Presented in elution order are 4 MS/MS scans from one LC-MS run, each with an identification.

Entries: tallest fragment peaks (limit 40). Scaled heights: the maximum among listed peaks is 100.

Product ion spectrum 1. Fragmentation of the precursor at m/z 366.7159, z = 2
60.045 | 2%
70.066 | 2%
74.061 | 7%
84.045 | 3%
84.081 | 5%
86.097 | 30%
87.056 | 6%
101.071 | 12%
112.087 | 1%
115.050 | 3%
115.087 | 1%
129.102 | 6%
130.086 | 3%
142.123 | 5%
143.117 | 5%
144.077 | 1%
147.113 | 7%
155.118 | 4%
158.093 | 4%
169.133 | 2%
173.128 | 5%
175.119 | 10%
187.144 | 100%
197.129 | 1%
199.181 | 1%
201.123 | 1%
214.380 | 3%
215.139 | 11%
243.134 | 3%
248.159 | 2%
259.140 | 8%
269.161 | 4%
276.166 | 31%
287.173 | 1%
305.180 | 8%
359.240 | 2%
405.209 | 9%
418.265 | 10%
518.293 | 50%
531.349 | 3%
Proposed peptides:
1. GGSLLGTK (very likely)
Chemical formula: C31H57N9O11
Backbone bonds with an ion: 6 of 7
Residues whose order the peaks leave open: none
Fragment assignments: 86.097 imm L/I, 418.265 y4, 305.180 y3, 74.061 imm T, 147.113 y1, 129.102 y1-H2O, 87.056 a2, 84.081 imm K-NH3, 115.050 b2, 130.086 y1-NH3, 531.349 y5, 60.045 imm S, 248.159 y2, 201.123 y4-NH3^2+, 287.173 y3-H2O

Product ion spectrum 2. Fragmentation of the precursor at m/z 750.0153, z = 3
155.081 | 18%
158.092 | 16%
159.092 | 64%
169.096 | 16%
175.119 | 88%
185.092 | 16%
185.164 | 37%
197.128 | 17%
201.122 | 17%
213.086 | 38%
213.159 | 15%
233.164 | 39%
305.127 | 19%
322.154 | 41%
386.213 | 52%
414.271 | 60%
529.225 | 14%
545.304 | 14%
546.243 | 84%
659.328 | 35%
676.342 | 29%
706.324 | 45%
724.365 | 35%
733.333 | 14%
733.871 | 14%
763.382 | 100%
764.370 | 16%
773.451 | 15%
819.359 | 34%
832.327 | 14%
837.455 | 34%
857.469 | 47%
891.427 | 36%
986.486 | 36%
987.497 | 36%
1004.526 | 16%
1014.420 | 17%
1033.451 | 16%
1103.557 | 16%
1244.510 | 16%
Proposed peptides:
1. IFC(cam)C(cam)HGGLSPDLQSMEQIR (very likely)
Chemical formula: C94H150N28O30S3
Backbone bonds with an ion: 7 of 18
Residues whose order the peaks leave open: I1-G7, L8-D11, E16-I18
Fragment assignments: 763.382 y6, 175.119 y1, 233.164 a2, 987.497 y8-NH3, 891.427 y7, 659.328 y5-NH3, 676.342 y5, 1014.420 b9-H2O, 1244.510 b11, 1004.526 y8, 158.092 y1-NH3, 545.304 y4, 832.327 b7

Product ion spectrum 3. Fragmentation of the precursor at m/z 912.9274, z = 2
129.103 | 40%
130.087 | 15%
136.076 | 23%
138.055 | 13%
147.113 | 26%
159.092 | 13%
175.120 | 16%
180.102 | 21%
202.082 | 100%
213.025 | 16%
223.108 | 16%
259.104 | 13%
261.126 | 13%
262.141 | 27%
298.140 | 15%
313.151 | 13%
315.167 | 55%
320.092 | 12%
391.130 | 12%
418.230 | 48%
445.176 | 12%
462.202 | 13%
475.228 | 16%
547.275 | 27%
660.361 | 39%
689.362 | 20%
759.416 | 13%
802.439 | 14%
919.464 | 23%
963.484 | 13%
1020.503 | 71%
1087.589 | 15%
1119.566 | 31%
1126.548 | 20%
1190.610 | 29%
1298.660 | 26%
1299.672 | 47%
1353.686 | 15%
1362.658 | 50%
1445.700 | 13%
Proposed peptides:
1. SNLM(ox)GDAVTC(cam)VLEGVDK with an M+1 precursor (very likely)
Chemical formula: C74H126N20O29S2
Backbone bonds with an ion: 13 of 16
Residues whose order the peaks leave open: S1-N2, G5-D6, G14-V15
Fragment assignments: 202.082 b2, 1020.503 y9, 315.167 b3, 1362.658 y13, 418.230 y4, 129.103 y1-H2O, 660.361 y6, 1119.566 y10, 1190.610 y11, 262.141 y2, 547.275 y5, 147.113 y1, 919.464 y8, 130.087 y1-NH3, 298.140 b3-NH3, 759.416 y7, 261.126 LM(ox) internal, 1445.700 y14-CH4SO, 462.202 b4, 320.092 M(ox)GD internal, 391.130 M(ox)GDA internal, 445.176 b4-NH3

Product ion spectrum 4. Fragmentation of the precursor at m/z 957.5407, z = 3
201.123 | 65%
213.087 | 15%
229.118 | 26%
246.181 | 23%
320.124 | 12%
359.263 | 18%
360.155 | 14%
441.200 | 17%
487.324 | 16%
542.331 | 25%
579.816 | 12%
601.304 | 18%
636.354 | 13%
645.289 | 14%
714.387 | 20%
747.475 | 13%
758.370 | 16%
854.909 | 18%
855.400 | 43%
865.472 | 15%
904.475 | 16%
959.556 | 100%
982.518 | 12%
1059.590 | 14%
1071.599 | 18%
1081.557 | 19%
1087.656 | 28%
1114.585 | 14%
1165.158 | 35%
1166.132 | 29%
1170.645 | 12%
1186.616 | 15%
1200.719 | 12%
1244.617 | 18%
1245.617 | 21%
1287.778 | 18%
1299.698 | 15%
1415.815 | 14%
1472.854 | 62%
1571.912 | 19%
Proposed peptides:
1. DLGKKPDIDGFLVGGASLKPDFIQIVK (near certain)
Chemical formula: C133H216N32O38
Backbone bonds with an ion: 15 of 26
Species: Dreissena polymorpha
Residues whose order the peaks leave open: D1-L2, G3-K5, P6-D9, G10-F11, G15-A16, P20-D21, F22-I23, V26-K27
Fragment assignments: 959.556 y8, 201.123 a2, 1472.854 y14, 1165.158 y22^2+, 1087.656 y9, 229.118 b2, 542.331 b5, 246.181 y2, 714.387 PDFIQI internal, 1571.912 y15, 1287.778 y11, 359.263 y3, 441.200 PDID internal, 487.324 y4, 1186.616 b11, 213.087 PD internal, 1299.698 b12, 1415.815 y13, 645.289 PDIDGF internal, 360.155 PDF internal, 747.475 y6, 1200.719 y10, 982.518 b9, 320.124 DGF internal

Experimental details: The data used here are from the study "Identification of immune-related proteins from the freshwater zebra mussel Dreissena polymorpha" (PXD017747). Source organism: Dreissena polymorpha. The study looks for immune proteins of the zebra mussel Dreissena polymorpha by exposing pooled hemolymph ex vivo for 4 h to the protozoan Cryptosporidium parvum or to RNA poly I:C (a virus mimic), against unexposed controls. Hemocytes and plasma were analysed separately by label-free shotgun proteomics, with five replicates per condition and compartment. Enzyme: trypsin. The instrument used was Q Exactive HF.